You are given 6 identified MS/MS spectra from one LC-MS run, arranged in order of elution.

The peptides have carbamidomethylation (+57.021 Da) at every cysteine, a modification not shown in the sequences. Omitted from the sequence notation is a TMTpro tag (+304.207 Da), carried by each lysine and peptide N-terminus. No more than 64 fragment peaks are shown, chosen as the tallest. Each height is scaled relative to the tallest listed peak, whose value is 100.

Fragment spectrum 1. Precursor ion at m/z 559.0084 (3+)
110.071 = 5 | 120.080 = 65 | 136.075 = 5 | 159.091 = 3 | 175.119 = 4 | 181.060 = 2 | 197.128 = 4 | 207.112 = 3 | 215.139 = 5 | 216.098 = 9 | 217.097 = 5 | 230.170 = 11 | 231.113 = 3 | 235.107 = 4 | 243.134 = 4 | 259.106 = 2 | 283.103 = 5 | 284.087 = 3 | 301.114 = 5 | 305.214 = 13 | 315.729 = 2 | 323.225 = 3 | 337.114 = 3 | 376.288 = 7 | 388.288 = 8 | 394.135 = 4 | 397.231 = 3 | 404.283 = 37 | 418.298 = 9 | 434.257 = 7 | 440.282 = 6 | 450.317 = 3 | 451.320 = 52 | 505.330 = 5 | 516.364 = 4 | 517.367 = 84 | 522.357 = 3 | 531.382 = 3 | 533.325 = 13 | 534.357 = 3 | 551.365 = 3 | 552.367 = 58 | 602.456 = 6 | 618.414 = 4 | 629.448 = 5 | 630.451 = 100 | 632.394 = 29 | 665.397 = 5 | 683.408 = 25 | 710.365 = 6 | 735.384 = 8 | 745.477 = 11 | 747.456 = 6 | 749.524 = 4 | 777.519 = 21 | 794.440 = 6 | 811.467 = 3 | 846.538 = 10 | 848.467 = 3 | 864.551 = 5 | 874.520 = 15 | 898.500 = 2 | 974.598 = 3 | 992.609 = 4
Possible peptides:
  VLIFSQMTK - confident, 99%
Molecular formula: C65[13C]14H133N13[15N]4O19S
Cleavages seen: 8 of 8
Order not shown by the fragments: none
Fragment matches:
110.071 = 5 (?) | 120.080 = 65 (imm. F) | 136.075 = 5 (?) | 159.091 = 3 (?) | 175.119 = 4 (?) | 181.060 = 2 (?) | 197.128 = 4 (?) | 207.112 = 3 (internal-FS-CO) | 215.139 = 5 (?) | 216.098 = 9 (internal-SQ) | 217.097 = 5 (internal-FS-H2O) | 230.170 = 11 (?) | 231.113 = 3 (?) | 235.107 = 4 (internal-FS) | 243.134 = 4 (?) | 259.106 = 2 (?) | 283.103 = 5 (?) | 284.087 = 3 (?) | 301.114 = 5 (?) | 305.214 = 13 (tag ion) | 315.729 = 2 (?) | 323.225 = 3 (?) | 337.114 = 3 (?) | 376.288 = 7 (a1) | 388.288 = 8 (?) | 394.135 = 4 (?) | 397.231 = 3 (y4-H2O(2+)) | 404.283 = 37 (b1) | 418.298 = 9 (?) | 434.257 = 7 (?) | 440.282 = 6 (?) | 450.317 = 3 (?) | 451.320 = 52 (y1) | 505.330 = 5 (?) | 516.364 = 4 (?) | 517.367 = 84 (b2) | 522.357 = 3 (?) | 531.382 = 3 (?) | 533.325 = 13 (?) | 534.357 = 3 (y2-H2O) | 551.365 = 3 (?) | 552.367 = 58 (y2) | 602.456 = 6 (a3) | 618.414 = 4 (?) | 629.448 = 5 (?) | 630.451 = 100 (b3) | 632.394 = 29 (?) | 665.397 = 5 (y3-H2O) | 683.408 = 25 (y3) | 710.365 = 6 (?) | 735.384 = 8 (?) | 745.477 = 11 (?) | 747.456 = 6 (?) | 749.524 = 4 (a4) | 777.519 = 21 (b4) | 794.440 = 6 (y4-NH3) | 811.467 = 3 (y4) | 846.538 = 10 (b5-H2O) | 848.467 = 3 (?) | 864.551 = 5 (b5) | 874.520 = 15 (?) | 898.500 = 2 (y5) | 974.598 = 3 (b6-H2O) | 992.609 = 4 (b6)

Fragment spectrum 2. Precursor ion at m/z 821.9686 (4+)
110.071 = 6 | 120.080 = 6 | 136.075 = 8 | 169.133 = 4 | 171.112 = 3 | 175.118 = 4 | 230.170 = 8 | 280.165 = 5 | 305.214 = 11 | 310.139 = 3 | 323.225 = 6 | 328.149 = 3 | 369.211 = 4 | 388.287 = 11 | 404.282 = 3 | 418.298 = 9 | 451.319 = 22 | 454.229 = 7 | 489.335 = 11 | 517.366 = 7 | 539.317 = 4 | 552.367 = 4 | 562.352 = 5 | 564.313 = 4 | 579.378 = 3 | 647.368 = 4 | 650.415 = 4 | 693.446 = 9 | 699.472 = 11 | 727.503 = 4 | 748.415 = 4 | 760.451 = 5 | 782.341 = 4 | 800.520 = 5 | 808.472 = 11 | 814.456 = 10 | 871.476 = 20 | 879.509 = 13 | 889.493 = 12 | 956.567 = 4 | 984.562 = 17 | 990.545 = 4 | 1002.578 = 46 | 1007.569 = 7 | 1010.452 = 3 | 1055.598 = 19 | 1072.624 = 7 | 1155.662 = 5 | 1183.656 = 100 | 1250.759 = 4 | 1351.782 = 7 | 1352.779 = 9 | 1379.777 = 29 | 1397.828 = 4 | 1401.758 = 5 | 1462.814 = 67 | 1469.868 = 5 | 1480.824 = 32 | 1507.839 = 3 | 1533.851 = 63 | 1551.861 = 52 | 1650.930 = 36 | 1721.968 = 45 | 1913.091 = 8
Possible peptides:
  MQLHGIAQPVTAVALAATSLQADKEI - confident, 99%
Molecular formula: C133[13C]14H248N34[15N]4O43S
Cleavages seen: 15 of 25
Order not shown by the fragments: M1-Q2, L3-H4, P9-V10, L15-L20, K24-I26
Fragment matches:
110.071 = 6 (imm. H) | 120.080 = 6 (?) | 136.075 = 8 (?) | 169.133 = 4 (?) | 171.112 = 3 (internal-GI) | 175.118 = 4 (?) | 230.170 = 8 (?) | 280.165 = 5 (?) | 305.214 = 11 (tag ion) | 310.139 = 3 (?) | 323.225 = 6 (?) | 328.149 = 3 (?) | 369.211 = 4 (internal-PVTA) | 388.287 = 11 (?) | 404.282 = 3 (?) | 418.298 = 9 (?) | 451.319 = 22 (?) | 454.229 = 7 (?) | 489.335 = 11 (?) | 517.366 = 7 (?) | 539.317 = 4 (internal-PVTAVA) | 552.367 = 4 (?) | 562.352 = 5 (internal-KE) | 564.313 = 4 (b2) | 579.378 = 3 (?) | 647.368 = 4 (?) | 650.415 = 4 (?) | 693.446 = 9 (y3) | 699.472 = 11 (?) | 727.503 = 4 (?) | 748.415 = 4 (internal-ADKE) | 760.451 = 5 (?) | 782.341 = 4 (?) | 800.520 = 5 (?) | 808.472 = 11 (y4) | 814.456 = 10 (b4) | 871.476 = 20 (b5) | 879.509 = 13 (y5) | 889.493 = 12 (?) | 956.567 = 4 (a6) | 984.562 = 17 (b6) | 990.545 = 4 (y6-NH3) | 1002.578 = 46 (?) | 1007.569 = 7 (y6) | 1010.452 = 3 (?) | 1055.598 = 19 (b7) | 1072.624 = 7 (?) | 1155.662 = 5 (a8) | 1183.656 = 100 (b8) | 1250.759 = 4 (?) | 1351.782 = 7 (a10) | 1352.779 = 9 (a10 isotope) | 1379.777 = 29 (b10) | 1397.828 = 4 (?) | 1401.758 = 5 (?) | 1462.814 = 67 (b11-H2O) | 1469.868 = 5 (?) | 1480.824 = 32 (b11) | 1507.839 = 3 (?) | 1533.851 = 63 (b12-H2O) | 1551.861 = 52 (b12) | 1650.930 = 36 (b13) | 1721.968 = 45 (b14) | 1913.091 = 8 (?)

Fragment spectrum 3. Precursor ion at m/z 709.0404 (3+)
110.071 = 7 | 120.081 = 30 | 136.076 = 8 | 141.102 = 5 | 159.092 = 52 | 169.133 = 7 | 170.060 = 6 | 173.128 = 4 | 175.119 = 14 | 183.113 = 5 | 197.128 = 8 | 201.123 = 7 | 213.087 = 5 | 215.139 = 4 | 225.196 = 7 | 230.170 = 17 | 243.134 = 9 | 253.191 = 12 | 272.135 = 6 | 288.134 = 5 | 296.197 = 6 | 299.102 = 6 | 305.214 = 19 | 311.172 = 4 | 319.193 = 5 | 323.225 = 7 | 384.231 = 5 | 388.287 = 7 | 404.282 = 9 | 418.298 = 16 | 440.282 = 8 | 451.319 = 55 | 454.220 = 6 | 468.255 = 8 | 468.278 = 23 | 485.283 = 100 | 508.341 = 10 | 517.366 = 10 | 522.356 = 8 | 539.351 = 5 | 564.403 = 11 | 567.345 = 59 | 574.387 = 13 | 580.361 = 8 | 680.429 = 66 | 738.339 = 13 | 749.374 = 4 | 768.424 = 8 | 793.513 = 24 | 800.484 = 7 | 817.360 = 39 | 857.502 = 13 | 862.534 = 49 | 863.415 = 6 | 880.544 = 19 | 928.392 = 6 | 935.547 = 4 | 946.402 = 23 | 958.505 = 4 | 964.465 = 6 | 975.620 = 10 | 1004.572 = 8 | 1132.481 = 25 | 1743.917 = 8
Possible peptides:
  YVLLSIWEGCDPVNR - confident, 99%
Molecular formula: C90[13C]7H150N22[15N]2O27S
Cleavages seen: 10 of 14
Order not shown by the fragments: G9-D11, P12-N14
Fragment matches:
110.071 = 7 (?) | 120.081 = 30 (?) | 136.076 = 8 (imm. Y) | 141.102 = 5 (?) | 159.092 = 52 (imm. W) | 169.133 = 7 (internal-PV-CO) | 170.060 = 6 (?) | 173.128 = 4 (internal-LS-CO) | 175.119 = 14 (y1) | 183.113 = 5 (internal-LS-H2O) | 197.128 = 8 (internal-PV) | 201.123 = 7 (internal-LS) | 213.087 = 5 (internal-DP) | 215.139 = 4 (?) | 225.196 = 7 (?) | 230.170 = 17 (?) | 243.134 = 9 (?) | 253.191 = 12 (?) | 272.135 = 6 (y2-NH3) | 288.134 = 5 (?) | 296.197 = 6 (?) | 299.102 = 6 (?) | 305.214 = 19 (tag ion) | 311.172 = 4 (internal-PVN) | 319.193 = 5 (?) | 323.225 = 7 (?) | 384.231 = 5 (?) | 388.287 = 7 (?) | 404.282 = 9 (?) | 418.298 = 16 (?) | 440.282 = 8 (a1) | 451.319 = 55 (?) | 454.220 = 6 (?) | 468.255 = 8 (y4-NH3) | 468.278 = 23 (b1) | 485.283 = 100 (y4) | 508.341 = 10 (?) | 517.366 = 10 (?) | 522.356 = 8 (?) | 539.351 = 5 (a2) | 564.403 = 11 (?) | 567.345 = 59 (b2) | 574.387 = 13 (?) | 580.361 = 8 (?) | 680.429 = 66 (b3) | 738.339 = 13 (?) | 749.374 = 4 (?) | 768.424 = 8 (?) | 793.513 = 24 (b4) | 800.484 = 7 (?) | 817.360 = 39 (y7) | 857.502 = 13 (?) | 862.534 = 49 (b5-H2O) | 863.415 = 6 (?) | 880.544 = 19 (b5) | 928.392 = 6 (y8-H2O) | 935.547 = 4 (?) | 946.402 = 23 (y8) | 958.505 = 4 (?) | 964.465 = 6 (?) | 975.620 = 10 (b6-H2O) | 1004.572 = 8 (?) | 1132.481 = 25 (y9) | 1743.917 = 8 (?)

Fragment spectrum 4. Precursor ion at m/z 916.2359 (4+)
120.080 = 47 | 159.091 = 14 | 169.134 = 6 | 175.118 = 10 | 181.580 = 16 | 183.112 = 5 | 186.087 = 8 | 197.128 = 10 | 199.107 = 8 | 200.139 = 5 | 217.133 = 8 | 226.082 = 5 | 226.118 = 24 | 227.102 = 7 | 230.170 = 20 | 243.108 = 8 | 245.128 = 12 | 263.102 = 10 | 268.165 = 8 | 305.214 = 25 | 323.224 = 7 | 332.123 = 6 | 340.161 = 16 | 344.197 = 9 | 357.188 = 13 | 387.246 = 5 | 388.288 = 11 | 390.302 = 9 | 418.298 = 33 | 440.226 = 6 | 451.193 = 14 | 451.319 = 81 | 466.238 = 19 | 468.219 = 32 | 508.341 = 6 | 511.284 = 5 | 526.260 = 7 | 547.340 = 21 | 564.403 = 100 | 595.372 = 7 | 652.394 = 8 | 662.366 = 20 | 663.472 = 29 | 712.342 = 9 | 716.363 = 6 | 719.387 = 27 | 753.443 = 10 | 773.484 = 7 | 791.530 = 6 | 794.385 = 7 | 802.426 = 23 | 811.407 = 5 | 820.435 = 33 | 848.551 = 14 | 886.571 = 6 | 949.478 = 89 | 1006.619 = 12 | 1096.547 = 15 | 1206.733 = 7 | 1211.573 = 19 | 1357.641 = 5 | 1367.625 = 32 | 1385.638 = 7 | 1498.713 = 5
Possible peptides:
  LEDGTEFDSSLPQNQPFVFSLGTGQVIK - confident, 99%
Molecular formula: C153[13C]14H259N35[15N]4O52
Cleavages seen: 17 of 27
Order not shown by the fragments: P12-F19, S20-L21, G22-T23
Fragment matches:
120.080 = 47 (imm. F) | 159.091 = 14 (?) | 169.134 = 6 (?) | 175.118 = 10 (?) | 181.580 = 16 (?) | 183.112 = 5 (?) | 186.087 = 8 (internal-GQ) | 197.128 = 10 (?) | 199.107 = 8 (?) | 200.139 = 5 (?) | 217.133 = 8 (internal-PF-CO) | 226.082 = 5 (?) | 226.118 = 24 (internal-PQ) | 227.102 = 7 (?) | 230.170 = 20 (?) | 243.108 = 8 (internal-QN) | 245.128 = 12 (internal-PF) | 263.102 = 10 (internal-FD) | 268.165 = 8 (?) | 305.214 = 25 (tag ion) | 323.224 = 7 (?) | 332.123 = 6 (?) | 340.161 = 16 (internal-PQN) | 344.197 = 9 (internal-PFV) | 357.188 = 13 (?) | 387.246 = 5 (?) | 388.288 = 11 (?) | 390.302 = 9 (a1) | 418.298 = 33 (b1) | 440.226 = 6 (?) | 451.193 = 14 (?) | 451.319 = 81 (y1) | 466.238 = 19 (?) | 468.219 = 32 (internal-PQNQ) | 508.341 = 6 (?) | 511.284 = 5 (?) | 526.260 = 7 (?) | 547.340 = 21 (b2) | 564.403 = 100 (y2) | 595.372 = 7 (?) | 652.394 = 8 (?) | 662.366 = 20 (b3) | 663.472 = 29 (y3) | 712.342 = 9 (internal-PQNQPF) | 716.363 = 6 (?) | 719.387 = 27 (b4) | 753.443 = 10 (?) | 773.484 = 7 (?) | 791.530 = 6 (y4) | 794.385 = 7 (?) | 802.426 = 23 (b5-H2O) | 811.407 = 5 (?) | 820.435 = 33 (b5) | 848.551 = 14 (y5) | 886.571 = 6 (?) | 949.478 = 89 (b6) | 1006.619 = 12 (y7) | 1096.547 = 15 (b7) | 1206.733 = 7 (y9) | 1211.573 = 19 (b8) | 1357.641 = 5 (a10) | 1367.625 = 32 (b10-H2O) | 1385.638 = 7 (b10) | 1498.713 = 5 (b11)

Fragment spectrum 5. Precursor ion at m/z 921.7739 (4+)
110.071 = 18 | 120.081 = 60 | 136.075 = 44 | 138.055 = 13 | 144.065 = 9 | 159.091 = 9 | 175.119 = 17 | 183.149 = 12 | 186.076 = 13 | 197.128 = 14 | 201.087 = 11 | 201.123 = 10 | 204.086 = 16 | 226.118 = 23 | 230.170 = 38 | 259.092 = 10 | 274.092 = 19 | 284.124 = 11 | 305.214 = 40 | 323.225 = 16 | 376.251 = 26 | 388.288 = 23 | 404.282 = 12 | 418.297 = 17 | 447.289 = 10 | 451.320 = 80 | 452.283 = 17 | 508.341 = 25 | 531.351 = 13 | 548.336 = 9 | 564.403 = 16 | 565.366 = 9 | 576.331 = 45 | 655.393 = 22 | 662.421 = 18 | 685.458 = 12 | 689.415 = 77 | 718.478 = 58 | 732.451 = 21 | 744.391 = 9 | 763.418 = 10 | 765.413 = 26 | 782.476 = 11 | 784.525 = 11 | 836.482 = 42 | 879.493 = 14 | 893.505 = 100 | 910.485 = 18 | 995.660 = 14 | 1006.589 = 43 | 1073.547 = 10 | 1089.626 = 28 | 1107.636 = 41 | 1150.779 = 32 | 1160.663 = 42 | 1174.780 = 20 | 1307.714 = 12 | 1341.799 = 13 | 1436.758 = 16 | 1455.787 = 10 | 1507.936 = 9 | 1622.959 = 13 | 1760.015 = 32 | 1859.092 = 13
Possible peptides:
  AAELFGLTAEEIYLVHDELDKPLGK - confident, 99%
Molecular formula: C151[13C]21H274N32[15N]6O49
Cleavages seen: 18 of 24
Order not shown by the fragments: A9-E10, I12-L14, E18-D20, P22-L23
Fragment matches:
110.071 = 18 (imm. H) | 120.081 = 60 (imm. F) | 136.075 = 44 (imm. Y) | 138.055 = 13 (?) | 144.065 = 9 (?) | 159.091 = 9 (?) | 175.119 = 17 (?) | 183.149 = 12 (?) | 186.076 = 13 (?) | 197.128 = 14 (?) | 201.087 = 11 (internal-AE) | 201.123 = 10 (?) | 204.086 = 16 (?) | 226.118 = 23 (?) | 230.170 = 38 (?) | 259.092 = 10 (internal-EE) | 274.092 = 19 (?) | 284.124 = 11 (?) | 305.214 = 40 (tag ion) | 323.225 = 16 (?) | 376.251 = 26 (b1) | 388.288 = 23 (?) | 404.282 = 12 (?) | 418.297 = 17 (?) | 447.289 = 10 (b2) | 451.320 = 80 (y1) | 452.283 = 17 (?) | 508.341 = 25 (y2) | 531.351 = 13 (?) | 548.336 = 9 (a3) | 564.403 = 16 (?) | 565.366 = 9 (?) | 576.331 = 45 (b3) | 655.393 = 22 (?) | 662.421 = 18 (?) | 685.458 = 12 (?) | 689.415 = 77 (b4) | 718.478 = 58 (y4) | 732.451 = 21 (?) | 744.391 = 9 (?) | 763.418 = 10 (?) | 765.413 = 26 (?) | 782.476 = 11 (?) | 784.525 = 11 (?) | 836.482 = 42 (b5) | 879.493 = 14 (?) | 893.505 = 100 (b6) | 910.485 = 18 (?) | 995.660 = 14 (?) | 1006.589 = 43 (b7) | 1073.547 = 10 (?) | 1089.626 = 28 (b8-H2O) | 1107.636 = 41 (b8) | 1150.779 = 32 (y5) | 1160.663 = 42 (b9-H2O) | 1174.780 = 20 (?) | 1307.714 = 12 (b10) | 1341.799 = 13 (?) | 1436.758 = 16 (b11) | 1455.787 = 10 (?) | 1507.936 = 9 (y8) | 1622.959 = 13 (y9) | 1760.015 = 32 (y10) | 1859.092 = 13 (y11)

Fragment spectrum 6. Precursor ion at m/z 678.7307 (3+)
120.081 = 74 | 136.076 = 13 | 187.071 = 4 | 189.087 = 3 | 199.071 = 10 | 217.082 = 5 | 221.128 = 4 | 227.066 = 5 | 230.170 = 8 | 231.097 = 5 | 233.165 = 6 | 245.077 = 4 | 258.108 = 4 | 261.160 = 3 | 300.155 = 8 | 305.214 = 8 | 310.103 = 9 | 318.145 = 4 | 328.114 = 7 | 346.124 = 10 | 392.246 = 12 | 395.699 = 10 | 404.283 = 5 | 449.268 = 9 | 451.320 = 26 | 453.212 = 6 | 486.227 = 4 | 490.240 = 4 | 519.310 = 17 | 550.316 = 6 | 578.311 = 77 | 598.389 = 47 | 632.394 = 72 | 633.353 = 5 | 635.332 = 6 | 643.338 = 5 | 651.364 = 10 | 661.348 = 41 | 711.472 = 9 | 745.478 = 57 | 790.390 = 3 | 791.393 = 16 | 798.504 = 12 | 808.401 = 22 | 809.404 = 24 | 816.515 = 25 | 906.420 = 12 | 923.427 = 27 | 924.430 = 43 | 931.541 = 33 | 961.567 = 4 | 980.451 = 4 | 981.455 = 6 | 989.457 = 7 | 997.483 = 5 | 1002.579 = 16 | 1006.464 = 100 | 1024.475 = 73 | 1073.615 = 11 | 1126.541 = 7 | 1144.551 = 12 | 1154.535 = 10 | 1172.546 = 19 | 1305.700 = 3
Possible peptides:
  VDIIADAAYSIFK - confident, 99%
Molecular formula: C83[13C]14H154N16[15N]4O26
Cleavages seen: 12 of 12
Order not shown by the fragments: none
Fragment matches:
120.081 = 74 (imm. F) | 136.076 = 13 (imm. Y) | 187.071 = 4 (?) | 189.087 = 3 (?) | 199.071 = 10 (?) | 217.082 = 5 (?) | 221.128 = 4 (?) | 227.066 = 5 (?) | 230.170 = 8 (?) | 231.097 = 5 (?) | 233.165 = 6 (?) | 245.077 = 4 (?) | 258.108 = 4 (internal-ADA) | 261.160 = 3 (?) | 300.155 = 8 (internal-IAD) | 305.214 = 8 (tag ion) | 310.103 = 9 (?) | 318.145 = 4 (?) | 328.114 = 7 (?) | 346.124 = 10 (?) | 392.246 = 12 (?) | 395.699 = 10 (?) | 404.283 = 5 (b1) | 449.268 = 9 (?) | 451.320 = 26 (y1) | 453.212 = 6 (?) | 486.227 = 4 (?) | 490.240 = 4 (?) | 519.310 = 17 (b2) | 550.316 = 6 (?) | 578.311 = 77 (?) | 598.389 = 47 (y2) | 632.394 = 72 (b3) | 633.353 = 5 (?) | 635.332 = 6 (?) | 643.338 = 5 (?) | 651.364 = 10 (?) | 661.348 = 41 (?) | 711.472 = 9 (y3) | 745.478 = 57 (b4) | 790.390 = 3 (?) | 791.393 = 16 (?) | 798.504 = 12 (y4) | 808.401 = 22 (?) | 809.404 = 24 (?) | 816.515 = 25 (b5) | 906.420 = 12 (?) | 923.427 = 27 (?) | 924.430 = 43 (?) | 931.541 = 33 (b6) | 961.567 = 4 (y5) | 980.451 = 4 (?) | 981.455 = 6 (?) | 989.457 = 7 (?) | 997.483 = 5 (?) | 1002.579 = 16 (b7) | 1006.464 = 100 (?) | 1024.475 = 73 (?) | 1073.615 = 11 (b8) | 1126.541 = 7 (?) | 1144.551 = 12 (?) | 1154.535 = 10 (?) | 1172.546 = 19 (?) | 1305.700 = 3 (b10-H2O)

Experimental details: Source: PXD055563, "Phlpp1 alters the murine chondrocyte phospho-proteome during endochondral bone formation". Taxon: Mus musculus. Proteins were proteolysed with trypsin. MS instrument: Orbitrap Fusion Lumos.